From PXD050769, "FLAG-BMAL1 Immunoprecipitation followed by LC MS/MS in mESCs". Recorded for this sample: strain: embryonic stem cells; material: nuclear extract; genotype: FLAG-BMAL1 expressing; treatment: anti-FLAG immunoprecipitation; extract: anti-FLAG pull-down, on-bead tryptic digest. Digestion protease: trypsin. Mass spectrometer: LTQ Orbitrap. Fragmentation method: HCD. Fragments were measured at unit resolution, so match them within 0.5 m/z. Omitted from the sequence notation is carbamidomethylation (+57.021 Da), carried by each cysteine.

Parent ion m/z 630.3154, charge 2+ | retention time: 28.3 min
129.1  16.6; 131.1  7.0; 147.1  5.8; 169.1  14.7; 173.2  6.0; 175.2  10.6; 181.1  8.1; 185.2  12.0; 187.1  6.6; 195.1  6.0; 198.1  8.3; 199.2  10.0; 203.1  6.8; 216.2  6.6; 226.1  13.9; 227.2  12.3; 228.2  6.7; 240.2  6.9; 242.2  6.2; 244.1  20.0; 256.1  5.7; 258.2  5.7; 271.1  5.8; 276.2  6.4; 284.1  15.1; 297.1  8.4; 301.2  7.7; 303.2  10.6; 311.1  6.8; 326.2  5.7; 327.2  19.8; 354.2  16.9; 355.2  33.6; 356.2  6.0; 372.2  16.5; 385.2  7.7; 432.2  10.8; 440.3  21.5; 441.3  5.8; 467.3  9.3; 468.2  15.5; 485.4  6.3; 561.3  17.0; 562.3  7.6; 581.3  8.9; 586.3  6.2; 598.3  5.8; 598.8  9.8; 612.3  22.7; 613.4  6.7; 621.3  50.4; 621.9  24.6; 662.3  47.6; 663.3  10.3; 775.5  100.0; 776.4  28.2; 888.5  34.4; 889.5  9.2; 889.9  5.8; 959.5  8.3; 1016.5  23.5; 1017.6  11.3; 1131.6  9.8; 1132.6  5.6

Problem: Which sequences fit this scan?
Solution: QDGAILTEEGAR
Estimated confidence: 99%
Competing matches: nothing close

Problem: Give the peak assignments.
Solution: 175.2 (y(1)+) | 303.2 (y(3)+) | 432.2 (y(4)+) | 561.3 (y(5)+) | 662.3 (y(6)+) | 775.5 (y(7)+) | 888.5 (y(8)+) | 959.5 (y(9)+) | 1016.5 (y(10)+) | 1131.6 (y(11)+) | 244.1 (b(2)+) | 301.2 (b(3)+) | 372.2 (b(4)+) | 485.4 (b(5)+) | 598.3 (b(6)+) | 226.1 (b(2)-H2O+) | 284.1 (b(3)-NH3+) | 354.2 (b(4)-H2O+) | 355.2 (b(4)-NH3+) | 467.3 (b(5)-H2O+) | 468.2 (b(5)-NH3+) | 581.3 (b(6)-NH3+) | 216.2 (a(2)+) | 621.3 (parent-H2O++) | 356.2 (b(4)-NH3+ isotope) | 562.3 (y(5)+ isotope) | 663.3 (y(6)+ isotope) | 776.4 (y(7)+ isotope) | 889.5 (y(8)+ isotope) | 1017.6 (y(10)+ isotope) | 1132.6 (y(11)+ isotope)

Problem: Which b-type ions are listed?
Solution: b2, b3, b4, b5 and b6.

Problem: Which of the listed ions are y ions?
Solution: y1, y3, y4, y5, y6, y7, y8, y9, y10 and y11.

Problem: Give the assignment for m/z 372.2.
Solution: Ion b(4)+ is the peak at m/z 372.2: the first 4 residues (QDGA), charge 1+.

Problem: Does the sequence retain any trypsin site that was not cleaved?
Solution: Zero.